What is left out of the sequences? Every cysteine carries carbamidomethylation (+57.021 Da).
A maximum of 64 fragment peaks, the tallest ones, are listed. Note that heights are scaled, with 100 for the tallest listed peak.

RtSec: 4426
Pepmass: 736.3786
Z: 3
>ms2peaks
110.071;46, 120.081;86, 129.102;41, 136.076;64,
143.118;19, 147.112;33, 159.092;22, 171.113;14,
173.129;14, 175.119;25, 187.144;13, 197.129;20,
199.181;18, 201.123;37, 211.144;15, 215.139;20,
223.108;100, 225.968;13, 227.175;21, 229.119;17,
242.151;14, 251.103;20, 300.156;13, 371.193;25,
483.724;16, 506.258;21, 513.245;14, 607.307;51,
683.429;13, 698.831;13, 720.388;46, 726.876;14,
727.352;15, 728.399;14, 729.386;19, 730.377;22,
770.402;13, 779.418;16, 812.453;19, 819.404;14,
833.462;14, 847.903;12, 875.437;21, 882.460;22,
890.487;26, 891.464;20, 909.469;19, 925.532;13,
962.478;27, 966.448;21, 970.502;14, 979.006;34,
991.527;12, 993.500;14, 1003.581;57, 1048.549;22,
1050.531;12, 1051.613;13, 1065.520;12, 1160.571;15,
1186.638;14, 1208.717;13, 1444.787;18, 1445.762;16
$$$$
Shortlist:
#1 SYDFLHPWLGTGLLTSTGNK	99%
Modified residues: none
Formula: C102H151N25O30
Precursor mass error: +3.7 ppm
Share of listed intensity explained: 56%
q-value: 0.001
Measured neutral mass: 2206.114 Da
Order taken from the database: S1-Y2, D3-H6, P7-L9, S16-N19
Matched peaks: 147.112 is y1, 506.258 is y5, 607.307 is y6, 720.388 is y7, 833.462 is y8, 890.487 is y9, 991.527 is y10, 1048.549 is y11, 1444.787 is y14, 979.006 is y18^2, 251.103 is b2, 129.102 is y1-H2O, 970.502 is y18-NH3^2, 223.108 is a2, 730.377 is precursor-H2O^3, 143.118 is internal LG-CO, 171.113 is internal LG, 187.144 is internal LT-CO, 197.129 is internal LT-H2O, 199.181 is internal LL-CO, 215.139 is internal LT, 227.175 is internal LL, 513.245 is internal DFLH, 110.071 is immonium H, 120.081 is immonium F, 136.076 is immonium Y, 159.092 is immonium W

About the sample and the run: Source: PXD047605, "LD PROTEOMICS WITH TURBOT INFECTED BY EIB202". The analysed material came from Scophthalmus maximus. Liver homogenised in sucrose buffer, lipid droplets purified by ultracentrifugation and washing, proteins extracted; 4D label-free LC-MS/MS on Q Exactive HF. The sample: material: liver lipid droplets; time: 48 hours post-injection; treatment: PBS injection (control). The protein sample was treated with trypsin for digestion. MS instrument: Q Exactive HF | fragmentation: HCD.